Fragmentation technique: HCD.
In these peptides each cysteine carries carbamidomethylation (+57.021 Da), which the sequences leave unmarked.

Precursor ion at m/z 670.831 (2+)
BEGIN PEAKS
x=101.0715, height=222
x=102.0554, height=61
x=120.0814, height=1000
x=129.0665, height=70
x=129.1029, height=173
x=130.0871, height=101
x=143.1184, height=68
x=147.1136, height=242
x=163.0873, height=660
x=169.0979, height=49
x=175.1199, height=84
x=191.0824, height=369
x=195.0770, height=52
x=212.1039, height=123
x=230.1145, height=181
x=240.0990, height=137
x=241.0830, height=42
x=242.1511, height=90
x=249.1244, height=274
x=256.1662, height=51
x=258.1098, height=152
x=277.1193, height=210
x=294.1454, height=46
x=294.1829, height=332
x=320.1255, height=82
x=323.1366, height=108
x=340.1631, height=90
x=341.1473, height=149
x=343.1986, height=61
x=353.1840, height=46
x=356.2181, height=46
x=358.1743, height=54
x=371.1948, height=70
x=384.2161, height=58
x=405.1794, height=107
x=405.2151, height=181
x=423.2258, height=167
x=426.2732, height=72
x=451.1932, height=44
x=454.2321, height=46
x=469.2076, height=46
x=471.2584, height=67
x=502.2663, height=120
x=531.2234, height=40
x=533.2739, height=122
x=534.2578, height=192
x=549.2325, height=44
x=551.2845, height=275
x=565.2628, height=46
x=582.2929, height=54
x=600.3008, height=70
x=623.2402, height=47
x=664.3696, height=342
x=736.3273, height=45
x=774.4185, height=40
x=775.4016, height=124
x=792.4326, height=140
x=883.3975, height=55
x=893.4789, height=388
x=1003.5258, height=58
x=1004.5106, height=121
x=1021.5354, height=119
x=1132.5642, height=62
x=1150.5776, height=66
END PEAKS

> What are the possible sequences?
[+43.0058]-FEQTQIQEFK
Probability correct: 0.99

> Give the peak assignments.
- 101.0715: imm Q
- 102.0554: imm E
- 120.0814: imm F
- 129.1029: y(1)-H2O
- 130.0871: y(1)-NH3
- 147.1136: y(1)
- 163.0873: a(1)
- 191.0824: b(1)
- 212.1039: internal-QT-H2O
- 230.1145: internal-QT
- 240.0990: internal-EQ-H2O
- 242.1511: internal-QI
- 249.1244: internal-EF-CO
- 258.1098: internal-EQ
- 277.1193: internal-EF
- 294.1829: y(2)
- 320.1255: b(2)
- 340.1631: internal-QTQ-H2O
- 343.1986: internal-TQI
- 353.1840: internal-IQE-H2O
- 358.1743: internal-QTQ
- 371.1948: internal-IQE
- 405.1794: internal-QEF
- 405.2151: y(3)-H2O
- 423.2258: y(3)
- 471.2584: internal-QTQI
- 502.2663: y(8)-H2O^2+
- 531.2234: b(4)-H2O
- 533.2739: y(4)-H2O
- 534.2578: y(4)-NH3
- 549.2325: b(4)
- 551.2845: y(4)
- 664.3696: y(5)
- 774.4185: y(6)-H2O
- 775.4016: y(6)-NH3
- 792.4326: y(6)
- 893.4789: y(7)
- 1003.5258: y(8)-H2O
- 1004.5106: y(8)-NH3
- 1021.5354: y(8)
- 1132.5642: y(9)-H2O
- 1150.5776: y(9)

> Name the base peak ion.
The ion observed at m/z 120.0814 is imm F. It represents the immonium ion of phenylalanine.

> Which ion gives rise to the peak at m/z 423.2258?
m/z 423.2258 represents y(3), namely the last 3 residues (EFK), charge 1+.